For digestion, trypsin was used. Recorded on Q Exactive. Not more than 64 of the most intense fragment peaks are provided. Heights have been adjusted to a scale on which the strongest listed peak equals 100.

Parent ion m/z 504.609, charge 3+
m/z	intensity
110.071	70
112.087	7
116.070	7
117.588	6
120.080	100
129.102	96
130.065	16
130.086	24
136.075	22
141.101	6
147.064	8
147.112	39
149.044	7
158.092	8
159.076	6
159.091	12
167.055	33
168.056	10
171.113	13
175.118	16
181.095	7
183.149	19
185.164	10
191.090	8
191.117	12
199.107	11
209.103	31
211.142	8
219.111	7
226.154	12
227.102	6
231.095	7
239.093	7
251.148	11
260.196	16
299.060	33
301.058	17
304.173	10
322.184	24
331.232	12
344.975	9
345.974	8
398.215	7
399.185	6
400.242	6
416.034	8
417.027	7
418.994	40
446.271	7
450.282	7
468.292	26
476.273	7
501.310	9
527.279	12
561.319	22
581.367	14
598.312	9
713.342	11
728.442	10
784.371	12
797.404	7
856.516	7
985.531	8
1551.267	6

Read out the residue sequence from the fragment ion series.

The precursor at m/z 504.609 with charge 3+ has a neutral mass of 1510.805 Da.

y series from the C-terminal end, starting value H2O + H+ (19.018):
y1 147.112: +128.094 = K
y2 260.196: +113.084 = L/I
y3 331.232: +71.036 = A
y4 468.292: +137.060 = H
y5 581.367: +113.075 = L/I
y6 728.442: +147.075 = F
y ion 985.531: +257.089 = possibly C(+57.02) + P, or E + Q
How far from the last y ion to MH+? 526.28 = a gap of unknown composition

b ions read from the N-terminal end; the starting point is a proton (1.007):
b2 226.154: +225.147 = possibly K + P
b ion 527.279: +301.125 = possibly D + W
b ion 598.312: +71.033 = A
b ion 713.342: +115.030 = D
b ion 784.371: +71.029 = A

Result: (225.147 Da)(301.125 Da)ADAFLHALK, incomplete where a mass is shown. Leu and Ile weigh the same, so both are written L.

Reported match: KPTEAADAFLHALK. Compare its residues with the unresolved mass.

Gap 225.147 -> KP (225.148)
Gap 301.125 -> TEA (301.127)
The peptide's calculated mass is 1510.814 Da.

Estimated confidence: 0.99
Annotated peaks: 147.112 y1, 260.196 y2, 331.232 y3, 468.292 y4, 581.367 y5, 728.442 y6, 400.242 y7^2+, 985.531 y9, 226.154 b2, 527.279 b5, 598.312 b6, 713.342 b7, 784.371 b8, 129.102 y1-H2O, 130.086 y1-NH3, 450.282 y4-H2O, 322.184 internal LHA, 398.215 internal FLH, 399.185 internal PTEA, 110.071 imm. H, 120.080 imm. F